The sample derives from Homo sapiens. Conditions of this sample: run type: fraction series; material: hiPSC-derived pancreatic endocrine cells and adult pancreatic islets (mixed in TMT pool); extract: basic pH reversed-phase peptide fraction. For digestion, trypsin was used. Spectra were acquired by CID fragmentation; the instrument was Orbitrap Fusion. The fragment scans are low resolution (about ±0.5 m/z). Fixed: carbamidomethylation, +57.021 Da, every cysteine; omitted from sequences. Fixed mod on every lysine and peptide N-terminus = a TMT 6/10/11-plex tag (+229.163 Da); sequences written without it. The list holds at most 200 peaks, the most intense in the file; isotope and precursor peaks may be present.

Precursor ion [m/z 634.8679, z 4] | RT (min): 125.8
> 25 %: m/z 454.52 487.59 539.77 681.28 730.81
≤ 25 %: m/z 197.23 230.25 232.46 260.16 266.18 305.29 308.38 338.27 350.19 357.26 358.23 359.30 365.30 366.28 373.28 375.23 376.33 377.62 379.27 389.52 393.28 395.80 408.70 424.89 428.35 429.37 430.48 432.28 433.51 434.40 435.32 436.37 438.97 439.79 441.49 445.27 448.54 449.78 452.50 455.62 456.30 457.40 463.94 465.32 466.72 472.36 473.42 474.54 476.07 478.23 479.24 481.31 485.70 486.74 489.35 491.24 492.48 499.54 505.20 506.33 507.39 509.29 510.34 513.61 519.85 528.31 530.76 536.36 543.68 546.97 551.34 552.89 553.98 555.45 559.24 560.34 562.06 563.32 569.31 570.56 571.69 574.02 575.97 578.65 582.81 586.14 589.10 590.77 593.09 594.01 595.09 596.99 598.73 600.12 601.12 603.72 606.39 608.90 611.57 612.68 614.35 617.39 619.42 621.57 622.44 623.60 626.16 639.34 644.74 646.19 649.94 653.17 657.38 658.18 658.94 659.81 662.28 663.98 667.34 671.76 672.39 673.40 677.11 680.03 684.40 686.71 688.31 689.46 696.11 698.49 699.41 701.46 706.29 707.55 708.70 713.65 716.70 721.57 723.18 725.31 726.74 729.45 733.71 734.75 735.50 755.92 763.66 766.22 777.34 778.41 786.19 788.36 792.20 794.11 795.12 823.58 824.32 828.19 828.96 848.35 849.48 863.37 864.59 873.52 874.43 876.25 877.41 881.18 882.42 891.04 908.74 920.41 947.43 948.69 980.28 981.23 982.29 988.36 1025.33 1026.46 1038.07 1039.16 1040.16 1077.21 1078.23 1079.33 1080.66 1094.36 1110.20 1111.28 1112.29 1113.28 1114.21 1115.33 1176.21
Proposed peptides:
#1 ELPKVPTHVPVCVLGNYR - 0.99
Mods: only the fixed ones; Error: +0.9 ppm; Cleavages seen: 11 of 17; From protein: Rab-like protein 6 (RABL6, Q3YEC7); Organism: Homo sapiens; Neutral mass: 2535.442 Da; Stretches of unproven order: E1-L2, P6-T7, P10-V11, G15-R18
Peak assignments: y4 at 509.29; y5 at 622.44; y7 at 881.18; y9++ at 539.77; y10++ at 589.10; b2 at 472.36; b3 at 569.31; b4++ at 463.94; b5++ at 513.61; b7++ at 612.68; b8++ at 681.28; b9++ at 730.81; b9+++ at 487.59; b12+++ at 606.39; b7-H2O++ at 603.72; b2-H2O or b8+++ at 454.52; b11+++ or b6-H2O++ at 552.89; b2 isotope at 473.42; y4 isotope at 510.34